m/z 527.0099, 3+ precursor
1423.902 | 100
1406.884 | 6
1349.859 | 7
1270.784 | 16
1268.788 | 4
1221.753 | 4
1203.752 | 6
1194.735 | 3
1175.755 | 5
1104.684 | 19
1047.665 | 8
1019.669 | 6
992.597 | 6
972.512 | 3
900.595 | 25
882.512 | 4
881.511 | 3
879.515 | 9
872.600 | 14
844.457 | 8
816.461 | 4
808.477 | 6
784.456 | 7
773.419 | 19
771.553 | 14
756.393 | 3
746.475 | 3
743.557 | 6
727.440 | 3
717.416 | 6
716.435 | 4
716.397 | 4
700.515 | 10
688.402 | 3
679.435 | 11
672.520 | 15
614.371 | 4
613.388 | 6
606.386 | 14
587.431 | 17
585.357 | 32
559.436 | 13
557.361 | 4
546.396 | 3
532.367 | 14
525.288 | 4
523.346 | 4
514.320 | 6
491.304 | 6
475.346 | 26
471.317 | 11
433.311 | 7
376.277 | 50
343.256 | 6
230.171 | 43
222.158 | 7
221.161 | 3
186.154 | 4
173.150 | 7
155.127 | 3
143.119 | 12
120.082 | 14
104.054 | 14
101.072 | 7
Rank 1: [+229.1629]-K[+229.1629]IAEFGVK[+229.1629]
Conf.: high, 99%
Modifications: a TMT 6/10/11-plex tag on the N-terminus, a TMT 6/10/11-plex tag on K1 and a TMT 6/10/11-plex tag on K8
Chemical formula: C66[13C]12H130N13[15N]3O17
Theoretical neutral mass: 1578.0113 Da
Mass error: -2.2 ppm
Intensity explained: 47%
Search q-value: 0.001
Protein: Dihydrolipoyllysine-residue succinyltransferase component of 2-oxoglutarate dehydrogenase complex (sucB, P52993)
Taxon: Cupriavidus necator
Labelled peaks:
y1 376.277
y2 475.346
y3 532.367
y4 679.435
y5 808.477
y6 879.515
y7 992.597
b1 587.431
b2 700.515
b3 771.553
b4 900.595
b5 1047.665
b6 1104.684
b7 1203.752
a1 559.436
a2 672.520
a3 743.557
a4 872.600
a5 1019.669
a7 1175.755
imm(F) 120.082
cleaved tag 230.171

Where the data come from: Organism of origin: Cupriavidus necator H16. Proteolysis was carried out with trypsin. Acquisition instrument: Q Exactive. Fragment m/z values are singly charged equivalents where a charge could be assigned, and as recorded otherwise.